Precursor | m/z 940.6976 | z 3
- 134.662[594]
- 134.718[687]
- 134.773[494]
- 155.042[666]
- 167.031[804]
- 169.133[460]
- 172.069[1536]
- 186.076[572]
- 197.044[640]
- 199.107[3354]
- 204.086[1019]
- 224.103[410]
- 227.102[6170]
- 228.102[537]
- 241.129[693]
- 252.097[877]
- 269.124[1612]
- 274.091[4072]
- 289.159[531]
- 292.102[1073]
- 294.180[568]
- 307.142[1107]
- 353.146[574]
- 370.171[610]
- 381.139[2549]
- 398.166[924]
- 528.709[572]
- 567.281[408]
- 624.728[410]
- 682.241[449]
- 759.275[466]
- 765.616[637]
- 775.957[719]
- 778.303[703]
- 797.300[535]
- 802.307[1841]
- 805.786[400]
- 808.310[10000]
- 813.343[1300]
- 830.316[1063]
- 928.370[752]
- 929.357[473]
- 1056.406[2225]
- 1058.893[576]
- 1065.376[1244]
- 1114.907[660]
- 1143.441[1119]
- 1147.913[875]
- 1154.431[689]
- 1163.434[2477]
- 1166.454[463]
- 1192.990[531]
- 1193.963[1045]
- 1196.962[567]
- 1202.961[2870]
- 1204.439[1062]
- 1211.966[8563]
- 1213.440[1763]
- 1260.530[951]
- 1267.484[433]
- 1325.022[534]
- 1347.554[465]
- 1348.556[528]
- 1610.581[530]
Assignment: GNPEPPVSGEMDDNSLSPEAC(cam)YEC(cam)K + a calcium ion in place of two protons (+37.947 Da) (site open)
How sure: 90%
Protein: Fibrillin-1 (FBN1, P35555)
Fragment assignments: 155.042 b2-17 | 172.069 b2 | 199.107 int(PE-28) | 227.102 int(PE) | 241.129 a3 | 252.097 b3-17 | 269.124 b3 | 294.180 int(PPV) | 307.142 y2 | 370.171 a4 | 381.139 b4-17 | 398.166 b4 | 528.709 y8^2+ | 759.275 y5 | 805.786 y13^2+ | 830.316 y6 | 1056.406 y8 | 1065.376 y18^2+ | 1114.907 y19^2+ | 1143.441 y9 | 1154.431 y20-18^2+ | 1163.434 y20^2+ | 1202.961 y21-18^2+ | 1211.966 y21^2+ | 1267.484 y22-18^2+ | 1325.022 y23^2+ | 1610.581 y13

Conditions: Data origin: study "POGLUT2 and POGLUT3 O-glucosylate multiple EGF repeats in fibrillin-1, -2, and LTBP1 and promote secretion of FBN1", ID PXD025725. Derived from Homo sapiens. The sample: strain: HEK293T; material: recombinant protein purified from conditioned medium; genotype: POGLUT2 and POGLUT3 double knockout; protein: FBN1 C-terminal fragment. The protease here was trypsin. Fragmentation by HCD; spectra measured on Q Exactive.